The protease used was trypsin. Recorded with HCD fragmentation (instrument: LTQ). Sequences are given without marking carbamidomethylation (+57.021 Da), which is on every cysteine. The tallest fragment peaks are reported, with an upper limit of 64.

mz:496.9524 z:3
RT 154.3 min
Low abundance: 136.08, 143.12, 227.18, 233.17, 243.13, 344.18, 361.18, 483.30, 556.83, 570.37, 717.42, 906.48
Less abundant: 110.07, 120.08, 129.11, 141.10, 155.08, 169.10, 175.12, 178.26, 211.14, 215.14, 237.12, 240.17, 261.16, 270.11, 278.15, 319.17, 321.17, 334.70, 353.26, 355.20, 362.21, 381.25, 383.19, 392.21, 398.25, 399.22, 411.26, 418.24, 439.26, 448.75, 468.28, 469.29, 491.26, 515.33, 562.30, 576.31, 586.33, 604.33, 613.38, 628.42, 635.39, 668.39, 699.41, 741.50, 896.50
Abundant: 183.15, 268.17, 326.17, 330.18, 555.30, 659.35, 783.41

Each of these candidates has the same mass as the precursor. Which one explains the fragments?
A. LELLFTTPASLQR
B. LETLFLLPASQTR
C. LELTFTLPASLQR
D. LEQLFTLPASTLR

B - LETLFLLPASQTR. For the b and y ions, the match counts are 4 for A, 9 for B, 3 for C and 2 for D.

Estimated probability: 99%
Fragment ions:
| m/z | ion |
|---|---|
| 659.35 | y6 |
| 326.17 | b3-H2O |
| 330.18 | y6++ |
| 562.30 | y5 |
| 491.26 | y4 |
| 175.12 | y1 |
| 120.08 | Imm-F |
| 439.26 | b4-H2O |
| 586.33 | b5-H2O |
| 604.33 | b5 |
| 699.41 | b6-H2O |
| 215.14 | a2 |
| 362.21 | internal TLF |
| 321.17 | y6-H2O++ |
| 243.13 | b2 |
| 717.42 | b6 |
| 344.18 | b3 |